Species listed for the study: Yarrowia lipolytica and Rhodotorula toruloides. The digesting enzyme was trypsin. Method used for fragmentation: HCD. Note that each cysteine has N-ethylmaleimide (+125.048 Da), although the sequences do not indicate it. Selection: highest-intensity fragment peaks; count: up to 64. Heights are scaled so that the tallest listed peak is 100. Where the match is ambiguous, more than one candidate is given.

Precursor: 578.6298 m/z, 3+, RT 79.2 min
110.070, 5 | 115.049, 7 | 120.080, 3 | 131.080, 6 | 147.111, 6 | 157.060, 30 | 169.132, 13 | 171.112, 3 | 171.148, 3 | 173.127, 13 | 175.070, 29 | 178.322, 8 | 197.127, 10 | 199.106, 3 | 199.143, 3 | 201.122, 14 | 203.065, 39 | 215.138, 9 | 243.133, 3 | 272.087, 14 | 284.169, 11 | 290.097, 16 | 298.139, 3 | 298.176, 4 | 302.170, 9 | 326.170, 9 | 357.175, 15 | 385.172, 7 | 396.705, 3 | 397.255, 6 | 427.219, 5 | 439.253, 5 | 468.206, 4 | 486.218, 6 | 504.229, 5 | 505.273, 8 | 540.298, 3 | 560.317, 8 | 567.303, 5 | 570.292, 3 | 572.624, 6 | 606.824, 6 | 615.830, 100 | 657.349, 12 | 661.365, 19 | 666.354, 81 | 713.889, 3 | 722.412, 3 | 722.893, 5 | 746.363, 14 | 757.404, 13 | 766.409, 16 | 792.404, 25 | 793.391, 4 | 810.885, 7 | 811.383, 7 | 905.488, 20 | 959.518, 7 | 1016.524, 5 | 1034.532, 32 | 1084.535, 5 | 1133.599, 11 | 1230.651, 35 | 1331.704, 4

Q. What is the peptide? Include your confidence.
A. SDSLTPVELMTYLHK (prob. 0.99)

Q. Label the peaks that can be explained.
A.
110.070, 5 Imm-H | 115.049, 7 unassigned | 120.080, 3 unassigned | 131.080, 6 unassigned | 147.111, 6 y1 | 157.060, 30 unassigned | 169.132, 13 internal PV-CO | 171.112, 3 internal TP-CO | 171.148, 3 unassigned | 173.127, 13 internal SL-CO | 175.070, 29 a2 | 178.322, 8 unassigned | 197.127, 10 internal PV | 199.106, 3 internal TP | 199.143, 3 unassigned | 201.122, 14 internal SL | 203.065, 39 b2 | 215.138, 9 internal LT | 243.133, 3 internal EL | 272.087, 14 b3-H2O | 284.169, 11 y2 | 290.097, 16 b3 | 298.139, 3 unassigned | 298.176, 4 internal TPV | 302.170, 9 internal SLT | 326.170, 9 internal PVE | 357.175, 15 unassigned | 385.172, 7 b4-H2O | 396.705, 3 y6++ | 397.255, 6 y3 | 427.219, 5 internal TPVE | 439.253, 5 internal PVEL | 468.206, 4 unassigned | 486.218, 6 b5-H2O | 504.229, 5 b5 | 505.273, 8 unassigned | 540.298, 3 unassigned | 560.317, 8 y4 | 567.303, 5 y9++ | 570.292, 3 internal PVELM | 572.624, 6 precursor-H2O+++ | 606.824, 6 y10-H2O++ | 615.830, 100 y10++ | 657.349, 12 y11-H2O++ | 661.365, 19 y5 | 666.354, 81 y11++ | 713.889, 3 y12-H2O++ | 722.412, 3 unassigned | 722.893, 5 y12++ | 746.363, 14 unassigned | 757.404, 13 y13-H2O++ | 766.409, 16 y13++ | 792.404, 25 y6 | 793.391, 4 unassigned | 810.885, 7 unassigned | 811.383, 7 b8-H2O | 905.488, 20 y7 | 959.518, 7 unassigned | 1016.524, 5 y8-H2O | 1034.532, 32 y8 | 1084.535, 5 unassigned | 1133.599, 11 y9 | 1230.651, 35 y10 | 1331.704, 4 y11

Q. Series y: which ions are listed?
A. y1, y2, y3, y4, y5, y6, y7, y8, y9, y10, y11, y12 and y13.